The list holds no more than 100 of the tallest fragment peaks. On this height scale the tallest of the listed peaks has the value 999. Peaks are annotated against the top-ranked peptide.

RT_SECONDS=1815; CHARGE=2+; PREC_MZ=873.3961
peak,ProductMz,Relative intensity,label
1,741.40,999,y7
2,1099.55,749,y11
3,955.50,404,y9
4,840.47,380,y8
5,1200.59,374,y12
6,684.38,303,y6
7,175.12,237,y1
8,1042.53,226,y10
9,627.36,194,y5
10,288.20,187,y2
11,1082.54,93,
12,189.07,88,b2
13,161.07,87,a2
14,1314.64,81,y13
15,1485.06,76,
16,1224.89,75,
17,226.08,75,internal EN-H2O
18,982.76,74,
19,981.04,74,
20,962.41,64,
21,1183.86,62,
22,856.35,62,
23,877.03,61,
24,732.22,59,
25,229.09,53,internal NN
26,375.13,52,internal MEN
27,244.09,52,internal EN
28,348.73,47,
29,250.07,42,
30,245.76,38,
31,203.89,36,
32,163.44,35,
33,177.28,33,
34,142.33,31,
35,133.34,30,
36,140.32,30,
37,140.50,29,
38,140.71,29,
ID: GMENNTGSDVGGPNQIR
Certainty: 0.99
Mods: none | Monoisotopic mass: 1744.7799 Da | Precursor mass error: -1.3 ppm | Cleavages seen: 12 of 16 | Protein: Alkaline phosphatase (THSYN_12285, A0A2K8U7W5) | Position in protein: 457-473 | Taxon: Candidatus Thiodictyon | Residues whose order the peaks leave open: G1-M2, E3-N4, P13-Q15

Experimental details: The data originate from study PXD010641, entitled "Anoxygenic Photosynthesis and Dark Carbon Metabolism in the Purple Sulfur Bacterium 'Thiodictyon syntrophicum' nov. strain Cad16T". The sample under study is from Candidatus Thiodictyon syntrophicum str. Cad16. Experimental condition: strain: Cad16T; genome: GCA_002813775.1; material: cells from in situ dialysis bag culture; medium: autotrophic Pfennig's medium II; setting: Lake Cadagno chemocline, in situ. Digestion: trypsin. Fragment spectra were generated by HCD and measured on Q Exactive.